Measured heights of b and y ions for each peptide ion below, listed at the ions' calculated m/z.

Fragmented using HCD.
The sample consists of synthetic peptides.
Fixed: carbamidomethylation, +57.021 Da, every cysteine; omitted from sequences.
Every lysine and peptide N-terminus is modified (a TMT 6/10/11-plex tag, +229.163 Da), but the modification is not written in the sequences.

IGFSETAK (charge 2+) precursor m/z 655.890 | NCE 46
(343.254,93%) = b1
(376.276,99%) = y1
(400.276,100%) = b2
(447.313,56%) = y2
(547.344,56%) = b3
(548.361,78%) = y3
(634.376,38%) = b4
(677.403,10%) = y4
(763.419,28%) = b5
(764.435,56%) = y5
(864.466,12%) = b6
(911.504,6%) = y6
(968.525,11%) = y7

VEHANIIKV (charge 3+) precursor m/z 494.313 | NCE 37
(298.174,93%) = b3++
(329.239,6%) = b1
(333.692,37%) = b4++
(390.714,100%) = b5++
(447.256,10%) = b6++
(458.281,61%) = b2
(475.344,66%) = y2
(588.428,49%) = y3
(595.340,26%) = b3
(666.377,7%) = b4
(701.512,12%) = y4
(780.420,9%) = b5
(815.555,11%) = y5
(886.592,3%) = y6

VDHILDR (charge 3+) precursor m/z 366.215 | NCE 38
(175.119,53%) = y1
(290.146,9%) = y2
(291.166,6%) = b3++
(327.190,1%) = y5++
(329.239,14%) = b1
(403.230,41%) = y3
(444.266,100%) = b2
(516.314,16%) = y4
(581.324,13%) = b3
(653.373,1%) = y5

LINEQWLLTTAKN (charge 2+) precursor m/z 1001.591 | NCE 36
(343.254,100%) = b1
(456.338,56%) = b2
(490.319,29%) = y2
(561.356,27%) = y3
(570.381,28%) = b3
(662.403,32%) = y4
(699.424,38%) = b4
(763.451,42%) = y5
(827.482,53%) = b5
(876.535,33%) = y6
(935.564,11%) = b12++
(989.619,23%) = y7
(1013.562,32%) = b6
(1126.646,24%) = b7
(1175.699,15%) = y8
(1239.730,14%) = b8
(1303.757,6%) = y9
(1340.778,4%) = b9
(1432.800,3%) = y10
(1546.843,4%) = y11
(1659.927,2%) = y12

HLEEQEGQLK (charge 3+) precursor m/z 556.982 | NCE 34
(240.660,3%) = b2++
(245.184,2%) = y2++
(305.182,23%) = b3++
(367.229,32%) = b1
(369.703,34%) = b4++
(376.276,100%) = y1
(433.732,51%) = b5++
(480.313,26%) = b2
(489.360,84%) = y2
(498.253,26%) = b6++
(526.764,15%) = b7++
(590.793,6%) = b8++
(609.356,38%) = b3
(617.418,17%) = y3
(647.335,1%) = b9++
(674.440,47%) = y4
(738.398,34%) = b4
(803.482,15%) = y5
(866.457,16%) = b5
(931.541,1%) = y6
(995.500,6%) = b6
(1052.521,5%) = b7
(1180.580,2%) = b8